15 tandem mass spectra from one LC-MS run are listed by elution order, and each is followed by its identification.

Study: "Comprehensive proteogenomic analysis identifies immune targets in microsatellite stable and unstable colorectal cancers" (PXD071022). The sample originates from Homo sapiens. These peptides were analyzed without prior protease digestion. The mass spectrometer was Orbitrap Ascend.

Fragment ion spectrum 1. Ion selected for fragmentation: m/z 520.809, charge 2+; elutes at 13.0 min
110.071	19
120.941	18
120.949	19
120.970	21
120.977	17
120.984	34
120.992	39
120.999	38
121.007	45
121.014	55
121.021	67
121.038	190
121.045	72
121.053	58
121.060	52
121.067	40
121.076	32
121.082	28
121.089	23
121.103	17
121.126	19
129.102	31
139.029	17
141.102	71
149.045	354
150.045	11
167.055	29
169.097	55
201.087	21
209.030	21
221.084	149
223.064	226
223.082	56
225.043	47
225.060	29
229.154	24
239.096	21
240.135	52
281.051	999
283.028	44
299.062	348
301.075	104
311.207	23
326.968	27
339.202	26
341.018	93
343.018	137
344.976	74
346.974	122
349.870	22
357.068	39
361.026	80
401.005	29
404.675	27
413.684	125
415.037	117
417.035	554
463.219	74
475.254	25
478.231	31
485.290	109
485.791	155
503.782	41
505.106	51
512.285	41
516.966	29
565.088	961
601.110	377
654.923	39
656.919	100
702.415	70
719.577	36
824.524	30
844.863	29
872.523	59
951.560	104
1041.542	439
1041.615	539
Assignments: 141.102 = a(2), 169.097 = b(2), 201.087 = y(2)-H2O, 240.135 = b(3), 311.207 = a(4), 339.202 = b(4), 475.254 = y(4), 485.290 = y(9)++, 702.415 = y(6), 872.523 = y(8), 951.560 = b(9)
Rank 1: APAVVKKQEA
Match confidence: 90%
Competing matches: n/a

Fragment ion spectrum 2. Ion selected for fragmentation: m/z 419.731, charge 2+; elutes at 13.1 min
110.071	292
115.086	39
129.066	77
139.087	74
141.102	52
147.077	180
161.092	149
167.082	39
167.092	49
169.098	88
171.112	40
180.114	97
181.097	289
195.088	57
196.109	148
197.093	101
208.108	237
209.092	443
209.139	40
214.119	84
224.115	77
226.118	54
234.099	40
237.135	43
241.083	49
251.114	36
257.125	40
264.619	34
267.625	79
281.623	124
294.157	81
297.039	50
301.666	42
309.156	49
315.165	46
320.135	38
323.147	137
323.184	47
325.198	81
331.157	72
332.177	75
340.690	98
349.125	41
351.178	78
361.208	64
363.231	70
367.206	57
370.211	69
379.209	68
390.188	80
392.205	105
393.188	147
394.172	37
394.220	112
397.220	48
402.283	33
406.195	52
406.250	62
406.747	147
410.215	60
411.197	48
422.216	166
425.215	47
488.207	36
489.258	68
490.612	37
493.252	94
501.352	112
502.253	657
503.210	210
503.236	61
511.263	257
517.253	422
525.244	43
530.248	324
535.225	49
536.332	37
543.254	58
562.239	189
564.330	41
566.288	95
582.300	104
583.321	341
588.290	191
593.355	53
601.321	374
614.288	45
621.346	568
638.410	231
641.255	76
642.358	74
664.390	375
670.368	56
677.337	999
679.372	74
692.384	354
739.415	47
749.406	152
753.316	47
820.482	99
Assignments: 129.066 = y(2)-H2O, 141.102 = a(2), 147.077 = y(2), 169.098 = b(2), 257.125 = y(4)-H2O, 325.198 = b(3), 536.332 = a(6), 564.330 = b(6), 593.355 = a(7), 621.346 = b(7), 664.390 = a(8), 670.368 = y(8), 692.384 = b(8), 749.406 = b(9)
Rank 1: APRPAAGAGA
Match confidence: 90%
Competing matches: n/a

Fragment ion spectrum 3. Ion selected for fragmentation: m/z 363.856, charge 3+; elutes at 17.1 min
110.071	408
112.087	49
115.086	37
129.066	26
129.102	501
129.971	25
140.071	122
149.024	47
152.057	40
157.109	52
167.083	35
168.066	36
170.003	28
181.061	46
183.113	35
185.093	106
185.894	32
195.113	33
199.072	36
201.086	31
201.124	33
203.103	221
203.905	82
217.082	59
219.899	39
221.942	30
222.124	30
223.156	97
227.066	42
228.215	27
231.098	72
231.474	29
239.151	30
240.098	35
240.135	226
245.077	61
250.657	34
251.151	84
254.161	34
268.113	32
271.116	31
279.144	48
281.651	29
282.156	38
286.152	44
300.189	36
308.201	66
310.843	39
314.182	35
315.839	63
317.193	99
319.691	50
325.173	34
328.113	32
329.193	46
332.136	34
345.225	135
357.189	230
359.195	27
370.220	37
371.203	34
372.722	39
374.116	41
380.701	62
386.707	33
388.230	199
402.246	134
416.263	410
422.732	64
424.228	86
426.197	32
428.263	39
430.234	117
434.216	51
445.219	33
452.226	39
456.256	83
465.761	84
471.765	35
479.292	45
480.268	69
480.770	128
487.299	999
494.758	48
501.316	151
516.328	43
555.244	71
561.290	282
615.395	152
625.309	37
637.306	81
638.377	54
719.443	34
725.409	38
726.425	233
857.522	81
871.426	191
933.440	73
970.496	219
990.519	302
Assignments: 112.087 = immonium R-NH3, 203.103 = a(2), 231.098 = b(2), 308.201 = y(6)++, 328.113 = b(3)-H2O, 345.225 = y(3), 370.220 = int(AAAR), 372.722 = y(7)++, 416.263 = y(4), 430.234 = y(8)++, 487.299 = y(5), 494.758 = y(9)++, 615.395 = y(6), 726.425 = y(7)-H2O, 970.496 = y(9)-H2O
Rank 1: TEDEKAAARV
Match confidence: 99%
Competing matches: n/a

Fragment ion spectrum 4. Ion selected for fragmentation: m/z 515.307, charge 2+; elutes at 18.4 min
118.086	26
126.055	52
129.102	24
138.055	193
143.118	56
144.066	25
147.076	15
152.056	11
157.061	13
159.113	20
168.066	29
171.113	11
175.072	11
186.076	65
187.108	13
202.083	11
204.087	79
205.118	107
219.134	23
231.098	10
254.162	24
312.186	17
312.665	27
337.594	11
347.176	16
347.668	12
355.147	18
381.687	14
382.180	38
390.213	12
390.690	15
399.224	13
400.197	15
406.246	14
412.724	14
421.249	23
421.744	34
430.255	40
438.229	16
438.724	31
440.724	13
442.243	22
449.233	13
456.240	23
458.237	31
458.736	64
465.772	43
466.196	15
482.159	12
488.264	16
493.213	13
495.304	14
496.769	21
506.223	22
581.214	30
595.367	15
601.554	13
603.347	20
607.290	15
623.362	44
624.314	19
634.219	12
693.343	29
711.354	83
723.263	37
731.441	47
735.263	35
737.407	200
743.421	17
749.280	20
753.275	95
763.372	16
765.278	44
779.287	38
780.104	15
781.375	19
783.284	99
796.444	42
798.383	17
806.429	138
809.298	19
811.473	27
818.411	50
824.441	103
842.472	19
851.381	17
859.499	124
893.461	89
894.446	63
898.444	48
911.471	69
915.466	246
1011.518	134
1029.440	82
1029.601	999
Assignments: 118.086 = y(1), 143.118 = a(2), 171.113 = b(2), 219.134 = y(2), 406.246 = b(7)++, 421.249 = y(7)-H2O++, 421.744 = y(7)-NH3++, 430.255 = y(7)++, 603.347 = y(5), 731.441 = y(6), 811.473 = b(7), 842.472 = y(7)-NH3, 859.499 = y(7), 1029.601 = precursor
Rank 1: AVQKRVETV
Match confidence: 90%
Competing matches: n/a

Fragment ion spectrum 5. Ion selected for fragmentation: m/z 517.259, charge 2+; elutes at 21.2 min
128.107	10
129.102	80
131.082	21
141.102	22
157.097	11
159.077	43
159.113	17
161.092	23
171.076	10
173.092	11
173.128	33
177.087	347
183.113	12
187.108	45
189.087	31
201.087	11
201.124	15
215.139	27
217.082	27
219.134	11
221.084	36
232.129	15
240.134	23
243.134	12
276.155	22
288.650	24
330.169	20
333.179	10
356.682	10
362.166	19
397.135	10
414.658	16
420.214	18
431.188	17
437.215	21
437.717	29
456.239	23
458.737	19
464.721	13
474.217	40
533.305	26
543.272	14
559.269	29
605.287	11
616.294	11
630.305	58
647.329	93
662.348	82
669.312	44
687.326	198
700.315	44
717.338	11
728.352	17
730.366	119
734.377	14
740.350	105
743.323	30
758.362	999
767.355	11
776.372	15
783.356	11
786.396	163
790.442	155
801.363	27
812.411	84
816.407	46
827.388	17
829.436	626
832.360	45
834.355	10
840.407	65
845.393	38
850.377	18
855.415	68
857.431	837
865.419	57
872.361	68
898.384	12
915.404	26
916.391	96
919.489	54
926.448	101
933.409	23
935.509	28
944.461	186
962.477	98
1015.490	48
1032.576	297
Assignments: 141.102 = a(2), 159.077 = y(2)-H2O, 159.113 = int(VS-CO), 177.087 = y(2), 187.108 = int(VS), 276.155 = y(3), 420.214 = b(8)-H2O++, 456.239 = b(4), 474.217 = y(5)-NH3, 543.272 = b(5), 630.305 = b(6), 687.326 = int(PMRSSQ), 730.366 = a(7), 734.377 = y(7), 740.350 = b(7)-H2O, 758.362 = b(7), 829.436 = a(8), 840.407 = b(8)-NH3, 857.431 = b(8), 865.419 = y(8), 926.448 = b(9)-H2O, 944.461 = b(9), 962.477 = y(9)
Rank 1: APMRSSQVSA
Match confidence: 99%
Competing matches: n/a
Likely also present: SEKEPETNV, charge 2, m/z 516.75; its peaks: 217.082 = b(2), 232.129 = y(2), 333.179 = y(3), 559.269 = y(5), 700.315 = b(6), 801.363 = b(7), 816.407 = y(7), 915.404 = b(8)

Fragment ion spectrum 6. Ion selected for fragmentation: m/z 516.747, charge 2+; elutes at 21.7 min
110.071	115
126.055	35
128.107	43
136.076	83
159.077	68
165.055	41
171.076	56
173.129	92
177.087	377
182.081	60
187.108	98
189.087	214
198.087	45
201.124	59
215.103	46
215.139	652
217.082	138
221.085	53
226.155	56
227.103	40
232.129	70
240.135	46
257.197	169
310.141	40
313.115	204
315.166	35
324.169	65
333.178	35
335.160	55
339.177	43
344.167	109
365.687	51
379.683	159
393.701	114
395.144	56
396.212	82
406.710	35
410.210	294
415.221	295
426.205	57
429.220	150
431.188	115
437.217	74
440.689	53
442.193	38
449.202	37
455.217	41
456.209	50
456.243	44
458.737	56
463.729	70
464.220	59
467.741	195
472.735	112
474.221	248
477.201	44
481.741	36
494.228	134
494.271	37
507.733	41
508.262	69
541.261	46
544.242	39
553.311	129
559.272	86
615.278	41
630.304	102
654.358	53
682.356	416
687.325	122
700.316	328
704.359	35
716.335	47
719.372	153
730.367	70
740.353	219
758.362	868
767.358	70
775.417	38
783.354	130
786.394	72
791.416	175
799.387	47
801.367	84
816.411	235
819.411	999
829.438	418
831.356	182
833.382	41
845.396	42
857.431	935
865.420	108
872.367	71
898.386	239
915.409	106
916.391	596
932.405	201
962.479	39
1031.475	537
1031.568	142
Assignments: 189.087 = a(2), 215.103 = y(2)-NH3, 217.082 = b(2), 232.129 = y(2), 315.166 = y(3)-H2O, 333.178 = y(3), 449.202 = b(8)-H2O++, 456.209 = b(4)-H2O, 464.220 = y(8)-H2O++, 474.221 = b(4), 541.261 = y(5)-H2O, 559.272 = y(5), 700.316 = b(6), 783.354 = b(7)-H2O, 799.387 = y(7)-NH3, 801.367 = b(7), 816.411 = y(7), 898.386 = b(8)-NH3, 915.409 = b(8)
Rank 1: SEKEPETNV
Match confidence: 99%
Competing matches: n/a
Likely also present: APMRSSQVSA, charge 2, m/z 517.26; its peaks: 177.087 = y(2), 456.243 = b(4), 630.304 = b(6), 758.362 = b(7), 857.431 = b(8), 865.420 = y(8), 962.479 = y(9)

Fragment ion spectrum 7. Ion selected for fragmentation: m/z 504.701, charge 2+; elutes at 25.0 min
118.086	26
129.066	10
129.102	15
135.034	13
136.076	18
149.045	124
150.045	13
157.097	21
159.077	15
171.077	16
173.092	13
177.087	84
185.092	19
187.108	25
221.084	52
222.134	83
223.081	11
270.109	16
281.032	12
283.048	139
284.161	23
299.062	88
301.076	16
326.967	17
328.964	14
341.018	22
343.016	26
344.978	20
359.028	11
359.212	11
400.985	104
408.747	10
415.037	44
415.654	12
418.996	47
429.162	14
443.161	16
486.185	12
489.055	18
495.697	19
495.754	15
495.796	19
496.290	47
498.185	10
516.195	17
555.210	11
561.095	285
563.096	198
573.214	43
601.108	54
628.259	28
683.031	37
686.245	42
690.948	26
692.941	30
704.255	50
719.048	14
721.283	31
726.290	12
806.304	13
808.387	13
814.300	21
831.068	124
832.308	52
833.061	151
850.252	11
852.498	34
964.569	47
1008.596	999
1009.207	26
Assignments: 157.097 = a(2), 159.077 = y(2)-H2O, 177.087 = y(2), 185.092 = b(2), 495.697 = precursor-H2O++, 498.185 = b(5)-H2O, 516.195 = b(5), 555.210 = b(6)-H2O, 573.214 = b(6), 686.245 = b(7)-H2O, 704.255 = b(7), 806.304 = y(8)-H2O, 814.300 = b(8)-H2O, 832.308 = b(8)
Rank 1: SPSEDGMQSA
Match confidence: 90%
Competing matches: n/a

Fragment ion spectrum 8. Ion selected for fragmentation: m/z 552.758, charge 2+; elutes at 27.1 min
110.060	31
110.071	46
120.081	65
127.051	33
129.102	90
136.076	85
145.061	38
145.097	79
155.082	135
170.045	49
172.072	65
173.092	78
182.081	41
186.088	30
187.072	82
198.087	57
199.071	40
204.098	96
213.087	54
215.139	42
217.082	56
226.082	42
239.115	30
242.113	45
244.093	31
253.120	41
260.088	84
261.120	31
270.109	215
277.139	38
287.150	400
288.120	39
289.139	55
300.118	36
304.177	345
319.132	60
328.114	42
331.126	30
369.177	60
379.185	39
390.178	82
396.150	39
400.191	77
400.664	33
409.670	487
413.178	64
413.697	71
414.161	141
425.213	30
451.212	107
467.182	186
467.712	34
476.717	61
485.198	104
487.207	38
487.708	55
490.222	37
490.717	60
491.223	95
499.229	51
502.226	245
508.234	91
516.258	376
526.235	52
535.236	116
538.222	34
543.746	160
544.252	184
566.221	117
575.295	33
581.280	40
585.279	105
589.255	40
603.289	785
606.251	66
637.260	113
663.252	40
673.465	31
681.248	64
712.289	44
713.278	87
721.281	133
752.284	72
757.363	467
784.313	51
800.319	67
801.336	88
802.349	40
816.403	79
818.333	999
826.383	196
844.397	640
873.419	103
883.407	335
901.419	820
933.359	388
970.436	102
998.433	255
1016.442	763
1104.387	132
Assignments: 120.081 = immonium F, 127.051 = int(GS-H2O), 145.061 = int(GS), 155.082 = int(PG), 172.072 = int(GN), 186.088 = y(2)-H2O, 187.072 = y(2)-NH3, 204.098 = y(2), 213.087 = int(PD), 242.113 = int(SPG), 244.093 = y(3)-NH3, 261.120 = y(3), 287.150 = b(2)-NH3, 300.118 = int(PDS), 304.177 = b(2), 331.126 = y(4)-NH3, 379.185 = b(7)++, 413.178 = int(PGSGN), 413.697 = b(8)-H2O++, 451.212 = b(9)++, 485.198 = y(6)-NH3, 499.229 = b(4)-NH3, 502.226 = y(6), 508.234 = b(10)++, 516.258 = b(4), 575.295 = a(5), 585.279 = b(5)-H2O, 589.255 = y(7), 603.289 = b(5), 757.363 = b(7), 784.313 = y(9)-NH3, 801.336 = y(9), 816.403 = a(8), 826.383 = b(8)-H2O, 844.397 = b(8), 873.419 = a(9), 883.407 = b(9)-H2O, 901.419 = b(9), 998.433 = b(10)-NH3
Rank 1: FRPDSPGSGNA
Match confidence: 99%
Competing matches: n/a
Likely also present: ATDPDDTHAY, charge 2, m/z 553.23; its peaks: 173.092 = b(2), 182.081 = y(1), 253.120 = y(2), 288.120 = b(3), 390.178 = y(3), 491.223 = y(4), 606.251 = y(5), 721.281 = y(6), 818.333 = y(7), 933.359 = y(8)

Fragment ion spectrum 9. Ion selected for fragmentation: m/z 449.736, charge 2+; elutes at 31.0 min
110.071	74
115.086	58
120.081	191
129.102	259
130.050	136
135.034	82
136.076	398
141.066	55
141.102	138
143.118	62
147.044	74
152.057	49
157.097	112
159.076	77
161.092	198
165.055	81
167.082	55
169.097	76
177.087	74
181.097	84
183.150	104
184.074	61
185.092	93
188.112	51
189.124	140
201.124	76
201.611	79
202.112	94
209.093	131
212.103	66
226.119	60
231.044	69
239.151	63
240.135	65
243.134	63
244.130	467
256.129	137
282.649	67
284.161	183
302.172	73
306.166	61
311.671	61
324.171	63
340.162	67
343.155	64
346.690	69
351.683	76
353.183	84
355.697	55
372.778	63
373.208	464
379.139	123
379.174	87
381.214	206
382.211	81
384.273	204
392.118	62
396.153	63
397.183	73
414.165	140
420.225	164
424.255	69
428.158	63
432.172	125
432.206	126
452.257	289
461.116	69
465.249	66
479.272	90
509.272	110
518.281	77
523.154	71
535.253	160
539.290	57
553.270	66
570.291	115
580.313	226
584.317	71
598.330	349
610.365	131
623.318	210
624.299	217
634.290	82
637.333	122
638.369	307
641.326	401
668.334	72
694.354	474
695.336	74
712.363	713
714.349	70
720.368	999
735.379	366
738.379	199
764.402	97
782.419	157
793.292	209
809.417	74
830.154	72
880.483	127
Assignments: 141.102 = a(2), 161.092 = y(2), 169.097 = b(2), 244.130 = y(3)-H2O, 256.129 = b(3), 284.161 = int(SPV), 353.183 = b(4), 381.214 = int(PSPV), 382.211 = int(PVGAG), 509.272 = b(6), 580.313 = b(7), 637.333 = b(8), 712.363 = y(9)-H2O, 720.368 = b(9)-H2O, 738.379 = b(9), 809.417 = b(10)
Rank 1: APSPVGAGTAA
Match confidence: 99%
Competing matches: n/a

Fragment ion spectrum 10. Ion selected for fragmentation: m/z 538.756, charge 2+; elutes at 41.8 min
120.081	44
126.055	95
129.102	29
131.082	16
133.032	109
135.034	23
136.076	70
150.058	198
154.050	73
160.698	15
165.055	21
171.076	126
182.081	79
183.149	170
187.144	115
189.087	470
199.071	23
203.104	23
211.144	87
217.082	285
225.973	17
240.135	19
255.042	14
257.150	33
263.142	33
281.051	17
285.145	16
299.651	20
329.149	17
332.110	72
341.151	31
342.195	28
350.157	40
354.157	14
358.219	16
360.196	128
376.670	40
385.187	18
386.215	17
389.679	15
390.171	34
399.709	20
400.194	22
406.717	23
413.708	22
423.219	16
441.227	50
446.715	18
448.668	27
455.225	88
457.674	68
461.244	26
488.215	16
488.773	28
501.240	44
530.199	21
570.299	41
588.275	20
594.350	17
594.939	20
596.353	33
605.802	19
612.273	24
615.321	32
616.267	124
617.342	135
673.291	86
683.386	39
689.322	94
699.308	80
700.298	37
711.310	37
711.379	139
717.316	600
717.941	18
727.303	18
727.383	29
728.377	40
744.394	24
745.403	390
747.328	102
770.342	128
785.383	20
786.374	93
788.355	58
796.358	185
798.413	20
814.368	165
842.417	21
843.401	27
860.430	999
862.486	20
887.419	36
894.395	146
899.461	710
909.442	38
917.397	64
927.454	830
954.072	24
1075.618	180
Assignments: 150.058 = y(1), 183.149 = int(PL-CO), 189.087 = a(2), 199.071 = b(2)-H2O, 211.144 = int(PL), 217.082 = b(2), 263.142 = y(2), 332.110 = b(3), 350.157 = b(6)-H2O++, 360.196 = y(3), 386.215 = int(QRT), 400.194 = int(DQR), 455.225 = b(8)-H2O++, 461.244 = y(4), 501.240 = int(DQRT), 588.275 = a(5), 616.267 = b(5), 617.342 = y(5), 689.322 = a(6), 699.308 = b(6)-H2O, 717.316 = b(6), 728.377 = y(6)-NH3, 745.403 = y(6), 786.374 = a(7), 796.358 = b(7)-H2O, 814.368 = b(7), 842.417 = y(7)-H2O, 843.401 = y(7)-NH3, 860.430 = y(7), 899.461 = a(8), 909.442 = b(8)-H2O, 927.454 = b(8)
Rank 1: SEDQRTPLM
Match confidence: 99%
Competing matches: n/a

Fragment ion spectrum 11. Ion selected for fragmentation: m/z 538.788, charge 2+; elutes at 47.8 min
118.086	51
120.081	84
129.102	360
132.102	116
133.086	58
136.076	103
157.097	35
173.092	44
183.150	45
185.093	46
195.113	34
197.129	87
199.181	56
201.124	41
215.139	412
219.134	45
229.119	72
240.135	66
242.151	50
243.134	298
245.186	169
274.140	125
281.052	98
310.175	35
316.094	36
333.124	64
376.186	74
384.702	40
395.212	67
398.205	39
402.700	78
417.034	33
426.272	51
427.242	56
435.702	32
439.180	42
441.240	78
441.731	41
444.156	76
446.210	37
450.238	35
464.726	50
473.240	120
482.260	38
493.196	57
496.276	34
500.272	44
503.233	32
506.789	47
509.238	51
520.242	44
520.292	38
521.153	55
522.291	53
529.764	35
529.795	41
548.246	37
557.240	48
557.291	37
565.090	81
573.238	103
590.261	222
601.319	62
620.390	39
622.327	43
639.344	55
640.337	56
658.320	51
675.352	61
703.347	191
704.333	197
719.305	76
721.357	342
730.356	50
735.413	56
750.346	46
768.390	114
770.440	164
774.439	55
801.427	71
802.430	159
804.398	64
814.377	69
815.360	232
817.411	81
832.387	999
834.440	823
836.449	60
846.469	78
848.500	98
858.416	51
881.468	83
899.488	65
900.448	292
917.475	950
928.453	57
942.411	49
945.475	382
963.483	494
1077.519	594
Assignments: 132.102 = y(1), 215.139 = a(2), 243.134 = b(2), 245.186 = y(2), 333.124 = int(GM(ox)Q), 446.210 = int(GM(ox)QL), 464.726 = b(8)-NH3++, 473.240 = b(8)++, 482.260 = b(4)-H2O, 500.272 = b(4), 506.789 = precursor-CH4SO++, 557.291 = b(5), 704.333 = b(6), 768.390 = b(7)-CH4SO, 770.440 = y(7)-CH4SO, 804.398 = a(7), 814.377 = b(7)-H2O, 815.360 = b(7)-NH3, 817.411 = y(7)-NH3, 832.387 = b(7), 834.440 = y(7), 881.468 = b(8)-CH4SO, 899.488 = y(8)-CH4SO, 917.475 = a(8), 928.453 = b(8)-NH3, 945.475 = b(8), 963.483 = y(8)
Rank 1: IEKEGM(ox)QLI
Match confidence: 99%
Competing matches: n/a

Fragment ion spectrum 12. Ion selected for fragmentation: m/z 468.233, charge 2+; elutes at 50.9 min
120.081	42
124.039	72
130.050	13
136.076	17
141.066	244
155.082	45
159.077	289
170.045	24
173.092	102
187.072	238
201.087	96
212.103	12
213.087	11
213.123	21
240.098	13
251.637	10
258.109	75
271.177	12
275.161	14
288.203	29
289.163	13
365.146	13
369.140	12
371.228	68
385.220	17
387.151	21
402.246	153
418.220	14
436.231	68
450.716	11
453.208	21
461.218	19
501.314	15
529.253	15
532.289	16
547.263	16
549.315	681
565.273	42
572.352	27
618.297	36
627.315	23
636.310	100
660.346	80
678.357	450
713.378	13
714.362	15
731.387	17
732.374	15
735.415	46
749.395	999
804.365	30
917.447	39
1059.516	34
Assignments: 120.081 = immonium F, 159.077 = a(2), 173.092 = int(EA-CO), 187.072 = b(2), 201.087 = int(EA), 240.098 = b(3)-H2O, 258.109 = b(3), 271.177 = y(2)-NH3, 275.161 = y(4)++, 288.203 = y(2), 369.140 = b(4)-H2O, 385.220 = y(3)-NH3, 387.151 = b(4), 402.246 = y(3), 418.220 = int(FNR), 532.289 = y(4)-NH3, 547.263 = int(EFNR), 549.315 = y(4), 660.346 = y(5)-H2O, 678.357 = y(5), 731.387 = y(6)-H2O, 732.374 = y(6)-NH3, 749.395 = y(6), 804.365 = b(7)
Rank 1: GEAEFNRI
Match confidence: 99%
Competing matches: n/a

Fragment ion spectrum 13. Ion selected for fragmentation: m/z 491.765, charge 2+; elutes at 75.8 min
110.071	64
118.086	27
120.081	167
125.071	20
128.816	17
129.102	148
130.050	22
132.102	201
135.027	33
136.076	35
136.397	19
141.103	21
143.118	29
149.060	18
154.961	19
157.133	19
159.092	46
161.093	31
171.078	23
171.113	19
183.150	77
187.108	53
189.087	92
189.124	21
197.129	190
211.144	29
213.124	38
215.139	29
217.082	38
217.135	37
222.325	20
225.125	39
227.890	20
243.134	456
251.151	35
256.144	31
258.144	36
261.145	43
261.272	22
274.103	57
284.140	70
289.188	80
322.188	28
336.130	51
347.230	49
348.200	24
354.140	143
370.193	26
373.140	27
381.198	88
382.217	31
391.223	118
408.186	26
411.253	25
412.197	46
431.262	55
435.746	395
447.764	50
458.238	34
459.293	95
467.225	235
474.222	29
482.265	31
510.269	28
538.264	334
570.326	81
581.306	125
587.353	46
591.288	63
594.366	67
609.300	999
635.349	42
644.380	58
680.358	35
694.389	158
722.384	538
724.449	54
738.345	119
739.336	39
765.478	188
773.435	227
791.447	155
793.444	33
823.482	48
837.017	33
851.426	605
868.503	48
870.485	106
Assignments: 110.071 = immonium H, 132.102 = y(1), 189.087 = a(2), 217.082 = b(2), 243.134 = y(2)-H2O, 251.151 = int(HL), 261.145 = y(2), 322.188 = int(HLA), 336.130 = b(3)-H2O, 354.140 = b(3), 467.225 = b(4), 510.269 = a(5), 538.264 = b(5), 581.306 = a(6), 591.288 = b(6)-H2O, 609.300 = b(6), 694.389 = a(7), 722.384 = b(7), 851.426 = b(8)
Rank 1: SEHLAAIEI
Match confidence: 99%
Competing matches: n/a
Likely also present: LPWQGLKAA, charge 2, m/z 492.29; its peaks: 161.093 = y(2), 211.144 = b(2), 289.188 = y(3), 459.293 = y(5), 587.353 = y(6), 773.435 = y(7), 823.482 = b(7), 870.485 = y(8)

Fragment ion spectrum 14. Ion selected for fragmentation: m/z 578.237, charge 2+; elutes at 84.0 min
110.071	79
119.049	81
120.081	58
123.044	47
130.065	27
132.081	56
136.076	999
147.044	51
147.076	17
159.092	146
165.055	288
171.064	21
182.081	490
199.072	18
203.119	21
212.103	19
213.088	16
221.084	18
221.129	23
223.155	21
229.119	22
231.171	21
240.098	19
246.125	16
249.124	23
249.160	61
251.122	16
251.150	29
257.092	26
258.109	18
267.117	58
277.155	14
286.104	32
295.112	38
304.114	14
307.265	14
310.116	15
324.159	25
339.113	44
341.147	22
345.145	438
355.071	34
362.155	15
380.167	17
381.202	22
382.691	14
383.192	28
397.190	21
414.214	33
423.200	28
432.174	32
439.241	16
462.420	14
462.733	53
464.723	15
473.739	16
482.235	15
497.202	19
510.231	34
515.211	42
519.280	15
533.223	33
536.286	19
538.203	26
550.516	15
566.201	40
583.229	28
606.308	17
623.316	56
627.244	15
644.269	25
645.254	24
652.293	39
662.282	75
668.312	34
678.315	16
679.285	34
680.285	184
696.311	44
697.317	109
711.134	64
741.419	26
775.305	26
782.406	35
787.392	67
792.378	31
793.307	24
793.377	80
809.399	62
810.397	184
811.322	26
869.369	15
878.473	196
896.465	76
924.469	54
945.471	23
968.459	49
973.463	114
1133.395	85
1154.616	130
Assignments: 120.081 = immonium F, 136.076 = immonium Y, 147.076 = a(2), 182.081 = y(1), 221.129 = int(TF-CO), 240.098 = int(EQ-H2O), 249.124 = int(TF), 258.109 = int(EQ), 267.117 = int(MY-CO), 286.104 = b(3)-H2O, 295.112 = int(MY), 304.114 = b(3), 345.145 = y(2), 362.155 = int(TFM-H2O), 380.167 = int(TFM), 432.174 = b(4), 515.211 = b(5)-H2O, 533.223 = b(5), 652.293 = a(6), 662.282 = b(6)-H2O, 680.285 = b(6), 793.307 = b(7)-H2O, 811.322 = b(7)
Rank 1: SSEQTFMYY
Match confidence: 99%
Competing matches: n/a

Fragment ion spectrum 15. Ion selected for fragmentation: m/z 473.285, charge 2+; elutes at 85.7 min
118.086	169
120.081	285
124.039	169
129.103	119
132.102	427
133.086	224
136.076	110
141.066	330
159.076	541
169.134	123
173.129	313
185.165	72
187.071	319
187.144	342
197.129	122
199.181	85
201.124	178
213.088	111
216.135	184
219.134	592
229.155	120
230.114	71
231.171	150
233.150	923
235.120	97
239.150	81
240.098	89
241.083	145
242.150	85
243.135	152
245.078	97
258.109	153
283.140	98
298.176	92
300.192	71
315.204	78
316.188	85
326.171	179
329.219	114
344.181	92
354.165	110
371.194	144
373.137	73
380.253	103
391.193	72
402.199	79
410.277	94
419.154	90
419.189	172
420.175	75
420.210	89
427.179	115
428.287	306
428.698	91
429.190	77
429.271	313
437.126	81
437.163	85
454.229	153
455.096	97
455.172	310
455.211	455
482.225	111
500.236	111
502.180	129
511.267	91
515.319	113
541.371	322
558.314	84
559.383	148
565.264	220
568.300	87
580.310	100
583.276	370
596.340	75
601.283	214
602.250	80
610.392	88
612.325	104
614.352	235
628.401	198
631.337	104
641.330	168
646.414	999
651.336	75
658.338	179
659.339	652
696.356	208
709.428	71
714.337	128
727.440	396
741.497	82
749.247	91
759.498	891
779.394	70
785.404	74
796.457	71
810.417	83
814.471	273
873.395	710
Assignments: 132.102 = y(1), 159.076 = a(2), 187.071 = b(2), 201.124 = y(2)-H2O, 219.134 = y(2), 300.192 = int(VLS), 315.204 = int(SKV), 329.219 = int(LSK), 380.253 = y(7)++, 428.287 = int(LSKV), 541.371 = y(5)-H2O, 559.383 = y(5), 596.340 = b(6)-H2O, 614.352 = b(6), 628.401 = y(6)-H2O, 646.414 = y(6), 709.428 = b(7)-H2O, 727.440 = b(7), 759.498 = y(7), 796.457 = b(8)-H2O, 814.471 = b(8)
Rank 1: GELSKVLSI
Match confidence: 99%
Competing matches: n/a